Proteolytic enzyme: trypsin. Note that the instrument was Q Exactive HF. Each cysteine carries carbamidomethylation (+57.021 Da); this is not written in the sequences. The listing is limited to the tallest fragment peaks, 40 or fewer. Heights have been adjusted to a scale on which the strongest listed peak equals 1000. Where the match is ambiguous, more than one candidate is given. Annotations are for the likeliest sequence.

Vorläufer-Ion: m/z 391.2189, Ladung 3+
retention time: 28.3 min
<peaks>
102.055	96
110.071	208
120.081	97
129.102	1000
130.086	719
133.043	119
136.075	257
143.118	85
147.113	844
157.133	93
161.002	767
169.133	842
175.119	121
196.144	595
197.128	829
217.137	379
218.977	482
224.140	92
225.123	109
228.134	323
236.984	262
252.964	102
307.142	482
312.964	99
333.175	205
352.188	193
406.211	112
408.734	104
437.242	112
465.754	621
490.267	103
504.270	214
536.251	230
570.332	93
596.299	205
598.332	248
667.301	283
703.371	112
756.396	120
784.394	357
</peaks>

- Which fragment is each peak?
  m/z 102.06: immonium E
m/z 129.10: y1-H2O
m/z 130.09: y1-NH3
m/z 147.11: y1
m/z 224.14: b2-H2O
m/z 225.12: b2-NH3
m/z 228.13: internal LGG
m/z 333.18: y3
m/z 352.19: y6²⁺
m/z 408.73: y7²⁺
m/z 437.24: y8²⁺
m/z 465.75: y9²⁺
m/z 504.27: b10-H2O²⁺
m/z 703.37: y6

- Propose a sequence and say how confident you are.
  QLGGIVRDGEK, very strong, 99%

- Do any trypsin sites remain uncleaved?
  The number of missed sites is 1: after R7.

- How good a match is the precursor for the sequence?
  The calculated value is m/z 391.2192, and the resulting error is -0.7 ppm.

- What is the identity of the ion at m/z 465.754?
  The peak at m/z 465.754 is the ion y9²⁺, which here means the last 9 residues (GGIVRDGEK), charge 2+.